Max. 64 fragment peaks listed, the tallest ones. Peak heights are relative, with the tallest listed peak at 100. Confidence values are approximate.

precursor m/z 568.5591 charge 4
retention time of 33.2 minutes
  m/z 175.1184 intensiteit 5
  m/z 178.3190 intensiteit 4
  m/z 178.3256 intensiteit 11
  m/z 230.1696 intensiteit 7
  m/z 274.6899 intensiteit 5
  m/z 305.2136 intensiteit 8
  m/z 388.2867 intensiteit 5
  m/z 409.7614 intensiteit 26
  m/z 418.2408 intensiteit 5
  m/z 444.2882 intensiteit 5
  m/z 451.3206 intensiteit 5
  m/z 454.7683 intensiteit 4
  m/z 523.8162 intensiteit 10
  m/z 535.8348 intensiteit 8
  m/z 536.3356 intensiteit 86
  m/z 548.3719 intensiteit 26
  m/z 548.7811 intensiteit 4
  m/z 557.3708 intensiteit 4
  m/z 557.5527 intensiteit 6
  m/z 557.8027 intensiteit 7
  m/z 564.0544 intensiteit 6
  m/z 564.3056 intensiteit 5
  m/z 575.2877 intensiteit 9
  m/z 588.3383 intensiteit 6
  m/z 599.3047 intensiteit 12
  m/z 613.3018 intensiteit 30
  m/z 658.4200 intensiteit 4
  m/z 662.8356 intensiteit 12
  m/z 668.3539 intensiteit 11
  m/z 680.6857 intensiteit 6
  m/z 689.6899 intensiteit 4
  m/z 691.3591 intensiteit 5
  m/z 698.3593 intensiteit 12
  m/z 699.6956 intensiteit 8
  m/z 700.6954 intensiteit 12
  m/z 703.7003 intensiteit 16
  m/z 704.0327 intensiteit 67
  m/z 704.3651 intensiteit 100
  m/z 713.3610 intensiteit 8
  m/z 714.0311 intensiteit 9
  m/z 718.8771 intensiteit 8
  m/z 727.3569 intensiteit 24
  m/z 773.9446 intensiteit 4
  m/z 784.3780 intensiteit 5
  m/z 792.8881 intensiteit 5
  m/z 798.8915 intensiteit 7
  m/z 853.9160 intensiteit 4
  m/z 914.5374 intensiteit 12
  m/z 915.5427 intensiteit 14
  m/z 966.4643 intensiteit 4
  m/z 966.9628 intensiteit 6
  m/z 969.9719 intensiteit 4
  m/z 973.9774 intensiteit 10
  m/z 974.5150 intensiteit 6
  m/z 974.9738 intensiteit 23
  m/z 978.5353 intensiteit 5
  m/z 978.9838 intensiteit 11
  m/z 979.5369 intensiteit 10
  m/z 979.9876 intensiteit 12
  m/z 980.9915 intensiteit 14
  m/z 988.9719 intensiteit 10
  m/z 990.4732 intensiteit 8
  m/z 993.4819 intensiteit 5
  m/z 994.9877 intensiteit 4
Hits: {"[+304.2071]-RITC[+57.0215]TC[+57.0215]EVENRPK[+304.2071]": "secure, 99%"}
Theoretical neutral mass: 2270.2121 Da
Error: -2.1 ppm
Matched intensity: 28%
Bond coverage: 10 of 12
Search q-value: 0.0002
Protein: N-chimaerin (CHN1, P15882)
Protein positions: 32-44
Annotated peaks:
274.69: y2²⁺
305.21: intact tag
409.76: y4²⁺
418.24: b4²⁺
451.32: y1
523.82: y6²⁺
548.37: y2
548.78: b6²⁺
557.37: b2-NH3
564.05: p-H2O⁴⁺
564.31: p-NH3⁴⁺
575.29: b11³⁺
588.34: y7²⁺
613.30: b7²⁺
658.42: b3-NH3
662.84: b8²⁺
668.35: y8²⁺
718.88: y9²⁺
727.36: b9²⁺
784.38: b10²⁺
798.89: y10²⁺
853.92: b11-NH3²⁺

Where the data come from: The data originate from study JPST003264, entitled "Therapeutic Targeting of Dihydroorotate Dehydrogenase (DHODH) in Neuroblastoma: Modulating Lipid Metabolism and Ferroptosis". Species: Homo sapiens. Digestion: trypsin. Fragment spectra were generated by HCD and measured on Orbitrap Fusion Lumos.